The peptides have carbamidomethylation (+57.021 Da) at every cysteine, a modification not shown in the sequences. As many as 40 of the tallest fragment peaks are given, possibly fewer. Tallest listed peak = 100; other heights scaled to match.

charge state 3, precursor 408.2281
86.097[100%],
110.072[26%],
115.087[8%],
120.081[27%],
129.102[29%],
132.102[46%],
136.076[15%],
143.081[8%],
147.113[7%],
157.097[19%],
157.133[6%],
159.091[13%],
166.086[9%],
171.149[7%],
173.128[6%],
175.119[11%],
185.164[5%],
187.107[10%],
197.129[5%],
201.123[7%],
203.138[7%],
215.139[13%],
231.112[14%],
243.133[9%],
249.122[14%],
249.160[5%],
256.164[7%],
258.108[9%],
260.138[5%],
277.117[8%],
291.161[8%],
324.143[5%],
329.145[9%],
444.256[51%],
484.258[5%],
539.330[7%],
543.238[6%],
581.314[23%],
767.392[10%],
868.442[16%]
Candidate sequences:
1. VGVVTWHPTAR - almost certain
Mods: none
Calculated mass: 1221.6618 Da
Share of listed intensity explained: 37%
Cleavages seen: 7 of 10
Protein's organism: Danio rerio
Measured neutral mass: 1221.662 Da
Peak assignments: 444.256 y4, 129.102 a2, 110.072 imm(H), 581.314 y5, 157.097 b2, 868.442 y7, 159.091 imm(W), 175.119 y1, 767.392 y6, 291.161 y5^2, 256.164 b3, 484.258 y8^2

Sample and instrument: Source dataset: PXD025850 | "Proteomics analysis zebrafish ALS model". Sample: Danio rerio. Larvae lysed, TCA/acetone precipitation, urea, DTT reduction, iodoacetamide alkylation, trypsin digestion, C18 ZipTip cleanup; Easy-nLC II nanoLC on C18 column coupled to Q Exactive, data-dependent top17, 140 min gradient. The digestion used trypsin. Instrument for these spectra: Q Exactive.